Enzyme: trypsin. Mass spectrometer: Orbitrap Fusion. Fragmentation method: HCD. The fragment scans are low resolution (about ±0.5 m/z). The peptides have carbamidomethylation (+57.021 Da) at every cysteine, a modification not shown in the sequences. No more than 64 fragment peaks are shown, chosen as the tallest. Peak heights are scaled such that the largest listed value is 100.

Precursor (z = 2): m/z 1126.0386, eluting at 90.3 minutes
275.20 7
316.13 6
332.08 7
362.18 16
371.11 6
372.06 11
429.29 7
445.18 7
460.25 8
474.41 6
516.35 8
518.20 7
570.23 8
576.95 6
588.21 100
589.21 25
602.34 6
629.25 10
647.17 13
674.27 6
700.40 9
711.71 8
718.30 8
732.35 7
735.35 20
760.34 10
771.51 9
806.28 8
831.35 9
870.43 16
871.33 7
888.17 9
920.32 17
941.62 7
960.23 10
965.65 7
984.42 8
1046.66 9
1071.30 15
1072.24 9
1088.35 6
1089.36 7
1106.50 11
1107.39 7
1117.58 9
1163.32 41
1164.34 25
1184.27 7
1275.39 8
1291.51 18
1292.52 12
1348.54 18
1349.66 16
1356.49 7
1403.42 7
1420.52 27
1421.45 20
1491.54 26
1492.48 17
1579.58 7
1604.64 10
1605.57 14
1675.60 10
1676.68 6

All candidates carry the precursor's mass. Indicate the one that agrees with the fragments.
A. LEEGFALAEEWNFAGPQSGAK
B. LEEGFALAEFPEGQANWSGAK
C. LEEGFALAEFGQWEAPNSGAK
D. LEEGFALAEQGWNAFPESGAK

LEEGFALAEQGWNAFPESGAK, listed as D.

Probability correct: 99%
Annotated peaks: 275.20 y_3+, 362.18 y_4+, 372.06 b_3+, 570.23 y_6-H2O+, 588.21 y_6+, 589.21 y_6+ 13C, 629.25 b_6-H2O+, 647.17 b_6+, 718.30 y_7-NH3+, 732.35 a_7+, 735.35 y_7+, 760.34 b_7+, 806.28 y_8+, 831.35 b_8+, 920.32 y_9+, 960.23 b_9+, 1071.30 b_10-NH3+, 1072.24 b_10-NH3+ 13C, 1089.36 y_10-NH3+, 1106.50 y_10+, 1107.39 y_10+ 13C, 1163.32 y_11+, 1164.34 y_11+ 13C, 1291.51 y_12+, 1292.52 y_12+ 13C, 1403.42 y_13-NH3+, 1420.52 y_13+, 1421.45 y_13+ 13C, 1491.54 y_14+, 1492.48 y_14+ 13C, 1604.64 y_15+, 1675.60 y_16+, 1676.68 y_16+ 13C